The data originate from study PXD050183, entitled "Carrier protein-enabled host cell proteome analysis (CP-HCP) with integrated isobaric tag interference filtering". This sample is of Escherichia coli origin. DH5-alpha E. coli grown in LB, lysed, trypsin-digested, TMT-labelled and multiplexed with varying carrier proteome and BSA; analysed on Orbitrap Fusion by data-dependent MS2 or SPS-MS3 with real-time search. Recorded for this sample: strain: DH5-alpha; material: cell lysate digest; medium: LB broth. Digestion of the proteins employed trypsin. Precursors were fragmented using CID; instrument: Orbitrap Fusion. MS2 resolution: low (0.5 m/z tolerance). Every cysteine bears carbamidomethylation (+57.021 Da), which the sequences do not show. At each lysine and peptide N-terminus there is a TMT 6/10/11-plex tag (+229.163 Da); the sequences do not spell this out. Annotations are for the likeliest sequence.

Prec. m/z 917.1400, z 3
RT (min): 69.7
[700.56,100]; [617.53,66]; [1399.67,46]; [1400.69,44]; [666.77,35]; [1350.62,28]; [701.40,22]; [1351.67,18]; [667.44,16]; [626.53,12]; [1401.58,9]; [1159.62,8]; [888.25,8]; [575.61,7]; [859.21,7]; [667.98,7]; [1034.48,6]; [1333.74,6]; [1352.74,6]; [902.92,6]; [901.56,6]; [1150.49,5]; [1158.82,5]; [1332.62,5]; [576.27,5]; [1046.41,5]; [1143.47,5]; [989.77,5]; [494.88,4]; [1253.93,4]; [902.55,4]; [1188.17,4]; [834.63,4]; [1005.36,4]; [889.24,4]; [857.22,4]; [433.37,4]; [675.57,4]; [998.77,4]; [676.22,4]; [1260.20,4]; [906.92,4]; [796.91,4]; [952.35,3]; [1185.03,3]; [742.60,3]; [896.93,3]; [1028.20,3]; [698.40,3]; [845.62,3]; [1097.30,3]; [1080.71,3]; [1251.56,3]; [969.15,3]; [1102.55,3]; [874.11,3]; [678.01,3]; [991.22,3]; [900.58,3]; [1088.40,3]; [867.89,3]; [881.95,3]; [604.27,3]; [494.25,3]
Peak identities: 433.37 y2 | 626.53 b9 2+ | 666.77 b10-H2O 2+ | 700.56 y10 2+ | 881.95 y13 2+ | 1102.55 b17 2+ | 1150.49 b8 | 1251.56 b9 | 1350.62 b10 | 1351.67 b10 M+1 | 1399.67 y10 | 1400.69 y10 M+1
Best match: ESHIYAGYTVPPYYDSMIGK
Est. probability: 55%
Could also be: none in contention
Neutral mass: 2748.398 Da